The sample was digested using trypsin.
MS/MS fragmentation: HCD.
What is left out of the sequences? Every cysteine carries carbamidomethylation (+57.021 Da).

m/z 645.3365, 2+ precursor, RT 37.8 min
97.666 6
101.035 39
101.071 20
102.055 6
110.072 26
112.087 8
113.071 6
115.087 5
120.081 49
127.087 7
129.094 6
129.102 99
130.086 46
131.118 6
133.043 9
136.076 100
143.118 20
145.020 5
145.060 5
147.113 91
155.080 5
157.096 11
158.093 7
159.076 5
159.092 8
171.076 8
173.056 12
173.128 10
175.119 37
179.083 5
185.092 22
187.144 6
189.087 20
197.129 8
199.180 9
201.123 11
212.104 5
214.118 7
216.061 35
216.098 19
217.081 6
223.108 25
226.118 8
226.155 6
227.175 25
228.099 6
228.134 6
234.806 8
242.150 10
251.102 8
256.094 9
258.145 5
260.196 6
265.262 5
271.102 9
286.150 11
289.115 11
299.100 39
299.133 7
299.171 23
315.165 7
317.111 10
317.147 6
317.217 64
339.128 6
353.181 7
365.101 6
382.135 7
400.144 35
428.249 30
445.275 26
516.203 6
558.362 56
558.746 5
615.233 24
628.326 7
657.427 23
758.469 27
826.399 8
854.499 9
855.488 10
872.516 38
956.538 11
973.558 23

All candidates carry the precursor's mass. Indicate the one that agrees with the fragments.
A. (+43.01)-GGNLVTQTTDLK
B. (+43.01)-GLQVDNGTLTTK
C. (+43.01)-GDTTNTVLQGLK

It is C, (+43.01)-GDTTNTVLQGLK. The b and y ions that match come to 3 for A, 3 for B and 12 for C.

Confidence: 99%
Annotated peaks: b1 = 101.035, imm Q = 101.071, y1-H2O = 129.102, y1-NH3 = 130.086, y1 = 147.113, TV-CO internal = 173.128, DT-CO internal = 189.087, TV internal = 201.123, b2 = 216.061, TN internal = 216.098, DT internal = 217.081, LQ internal = 242.150, y2 = 260.196, a3 = 289.115, b3-H2O = 299.100, TTN-H2O internal = 299.133, LQG internal = 299.171, NTV internal = 315.165, b3 = 317.111, TTN internal = 317.147, y3 = 317.217, b4-H2O = 400.144, y4-NH3 = 428.249, y4 = 445.275, y5 = 558.362, b6-H2O = 615.233, y6 = 657.427, y7 = 758.469, y8-H2O = 854.499, y8-NH3 = 855.488, y8 = 872.516, y9-NH3 = 956.538, y9 = 973.558